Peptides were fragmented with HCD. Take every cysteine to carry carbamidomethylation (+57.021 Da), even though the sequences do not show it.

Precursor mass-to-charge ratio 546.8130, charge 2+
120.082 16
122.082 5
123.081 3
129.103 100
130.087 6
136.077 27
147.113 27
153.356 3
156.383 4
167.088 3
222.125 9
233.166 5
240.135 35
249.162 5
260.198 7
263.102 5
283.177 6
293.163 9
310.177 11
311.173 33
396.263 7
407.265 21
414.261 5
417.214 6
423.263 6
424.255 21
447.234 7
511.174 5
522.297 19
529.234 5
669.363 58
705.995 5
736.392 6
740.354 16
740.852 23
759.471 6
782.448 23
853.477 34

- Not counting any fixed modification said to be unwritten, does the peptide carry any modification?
  Yes, the peptide is modified: cyclisation to pyroglutamate on the N-terminus.

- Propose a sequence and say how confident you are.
  [-17.0265]-QKALFDFLK
ID confidence: 0.99

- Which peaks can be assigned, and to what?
  120.082 → Imm-F
129.103 → y1-H2O
130.087 → y1-NH3
147.113 → y1
222.125 → b2-H2O
240.135 → b2
260.198 → y2
263.102 → int. FD
283.177 → a3
293.163 → b3-H2O
311.173 → b3
396.263 → a4
407.265 → y3
417.214 → b7(2+)
424.255 → b4
522.297 → y4
669.363 → y5
782.448 → y6
853.477 → y7

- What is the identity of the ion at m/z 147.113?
  What appears at m/z 147.113 is y1, namely the last residue (K), charge 1+.

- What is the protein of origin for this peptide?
  Voltage-dependent L-type calcium channel subunit beta-1 (CACNB1, Q02641), residues 249 to 257 (shared; other genes: 3).

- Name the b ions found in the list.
  b2, b3, b4 and b7.

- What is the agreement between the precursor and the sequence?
  We calculate m/z 546.8080, so the error is +9.1 ppm.